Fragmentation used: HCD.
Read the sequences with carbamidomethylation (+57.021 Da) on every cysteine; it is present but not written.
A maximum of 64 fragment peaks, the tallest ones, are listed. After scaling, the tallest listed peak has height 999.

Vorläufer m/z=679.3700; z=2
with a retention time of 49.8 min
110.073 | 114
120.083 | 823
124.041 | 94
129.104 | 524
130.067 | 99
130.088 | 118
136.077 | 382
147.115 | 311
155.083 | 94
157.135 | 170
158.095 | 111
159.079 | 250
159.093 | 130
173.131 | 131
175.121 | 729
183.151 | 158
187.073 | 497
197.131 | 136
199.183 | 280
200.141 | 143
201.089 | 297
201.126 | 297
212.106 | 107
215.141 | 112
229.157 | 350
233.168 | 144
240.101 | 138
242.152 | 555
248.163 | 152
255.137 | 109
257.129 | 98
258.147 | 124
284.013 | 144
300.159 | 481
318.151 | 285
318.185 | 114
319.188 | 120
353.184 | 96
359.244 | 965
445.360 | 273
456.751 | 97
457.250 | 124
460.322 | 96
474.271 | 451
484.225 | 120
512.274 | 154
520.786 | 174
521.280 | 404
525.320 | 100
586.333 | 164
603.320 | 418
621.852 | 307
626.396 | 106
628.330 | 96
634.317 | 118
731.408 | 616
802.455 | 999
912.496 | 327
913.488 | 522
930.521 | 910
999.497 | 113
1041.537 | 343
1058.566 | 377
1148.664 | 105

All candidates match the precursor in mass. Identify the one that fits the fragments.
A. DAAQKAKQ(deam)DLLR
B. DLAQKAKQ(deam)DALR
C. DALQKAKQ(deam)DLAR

Choice C, DALQKAKQ(deam)DLAR.

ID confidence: fairly high, 90%
Annotation: 175.121: y1; 359.244: y3; 474.271: y4; 603.320: y5; 731.408: y6; 802.455: y7; 930.521: y8; 586.333: y10^2; 621.852: y11^2; 187.073: b2; 300.159: b3; 999.497: b9; 158.095: y1-NH3; 457.250: y8-NH3^2; 520.786: y9-H2O^2; 521.280: y9-NH3^2; 159.079: a2; 200.141: int. KA; 242.152: int. LQ; 258.147: int. KQ(deam)